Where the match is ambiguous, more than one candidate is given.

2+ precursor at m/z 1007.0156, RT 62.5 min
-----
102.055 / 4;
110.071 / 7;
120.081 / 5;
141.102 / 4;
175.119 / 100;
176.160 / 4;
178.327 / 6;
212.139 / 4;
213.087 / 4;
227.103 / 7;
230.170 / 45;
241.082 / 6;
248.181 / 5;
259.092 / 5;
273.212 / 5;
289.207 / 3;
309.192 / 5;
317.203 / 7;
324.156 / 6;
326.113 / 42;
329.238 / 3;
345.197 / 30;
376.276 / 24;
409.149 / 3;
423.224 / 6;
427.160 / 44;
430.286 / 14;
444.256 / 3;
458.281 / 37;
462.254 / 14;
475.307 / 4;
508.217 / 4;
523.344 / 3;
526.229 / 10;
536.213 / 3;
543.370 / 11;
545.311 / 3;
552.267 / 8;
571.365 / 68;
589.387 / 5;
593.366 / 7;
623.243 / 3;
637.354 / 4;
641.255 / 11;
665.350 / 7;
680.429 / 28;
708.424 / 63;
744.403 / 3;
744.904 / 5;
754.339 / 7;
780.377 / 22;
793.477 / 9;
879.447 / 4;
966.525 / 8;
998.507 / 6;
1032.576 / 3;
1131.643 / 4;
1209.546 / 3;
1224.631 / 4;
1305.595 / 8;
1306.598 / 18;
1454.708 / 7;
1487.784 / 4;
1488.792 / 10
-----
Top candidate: [TMT6plex]-DILHPPEVELDVTC[Trioxidation]R [probable, 90%]
Calculated monoisotopic mass: 2012.0087 Da
Matched intensity: 73%
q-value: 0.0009
Protein: Titin (Ttn, A2ASS6)
Neutral mass: 2012.017 Da
Explained peaks:
immonium E: 102.055
immonium H: 110.071
y1: 175.119
int(PE): 227.103
tag ion: 230.170
a1: 317.203
int(PPE): 324.156
y2: 326.113
b1: 345.197
y3-18: 409.149
int(PPEV): 423.224
y3: 427.160
a2: 430.286
b2: 458.281
y4-18: 508.217
y4: 526.229
a3: 543.370
int(PPEVE): 552.267
b3: 571.365
y5-18: 623.243
y5: 641.255
int(PPEVEL): 665.350
a4: 680.429
b4: 708.424
b11(2+): 744.403
b11(2+) iso1: 744.904
y6: 754.339
p-17(2+): 998.507
y11: 1305.595
b11: 1487.784

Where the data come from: This sample is of Mus musculus origin. The sample: strain: C57BL/6J; material: quadriceps muscle; extract: TiO2 phosphopeptide enrichment (acetyl-lysine flow-through); sex: male; mixed groups: young, aged, aged + Corylin, pooled reference. The peptides result from digestion with trypsin. Instrument of acquisition: Orbitrap Fusion Lumos.